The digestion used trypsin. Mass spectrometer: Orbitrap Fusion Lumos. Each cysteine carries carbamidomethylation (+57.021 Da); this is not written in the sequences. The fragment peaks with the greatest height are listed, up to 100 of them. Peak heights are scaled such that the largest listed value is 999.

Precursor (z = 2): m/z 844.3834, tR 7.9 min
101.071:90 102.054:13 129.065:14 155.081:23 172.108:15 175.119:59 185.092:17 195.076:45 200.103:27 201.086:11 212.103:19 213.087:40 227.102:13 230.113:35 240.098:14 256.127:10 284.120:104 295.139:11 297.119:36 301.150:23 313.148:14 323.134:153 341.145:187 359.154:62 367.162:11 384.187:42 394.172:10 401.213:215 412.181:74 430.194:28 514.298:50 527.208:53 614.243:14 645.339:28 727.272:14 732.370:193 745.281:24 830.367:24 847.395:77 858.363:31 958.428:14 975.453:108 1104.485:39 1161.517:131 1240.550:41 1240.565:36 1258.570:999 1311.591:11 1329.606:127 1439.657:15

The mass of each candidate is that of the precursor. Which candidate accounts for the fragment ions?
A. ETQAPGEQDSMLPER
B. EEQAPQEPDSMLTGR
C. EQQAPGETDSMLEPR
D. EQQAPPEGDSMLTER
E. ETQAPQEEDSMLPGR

Choose A, ETQAPGEQDSMLPER. b and y ions with a match: 12 for A, 1 for B, 6 for C, 1 for D and 6 for E.

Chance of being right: 0.99
Peak identities:
101.071  Q immonium
102.054  a1
155.081  internal PG
172.108  internal QA-CO
175.119  y1
200.103  internal QA
212.103  internal TQ-H2O
213.087  b2-H2O
227.102  internal PE
230.113  internal TQ
301.150  internal TQA
341.145  b3-H2O
359.154  b3
384.187  y3-NH3
401.213  y3
412.181  b4-H2O
430.194  b4
514.298  y4
527.208  internal PGEQD
614.243  internal PGEQDS
645.339  y5
732.370  y6
830.367  y7-NH3
847.395  y7
958.428  y8-NH3
975.453  y8
1161.517  y10
1240.565  y11-H2O
1258.570  y11
1311.591  y12-H2O
1329.606  y12
1439.657  y13-H2O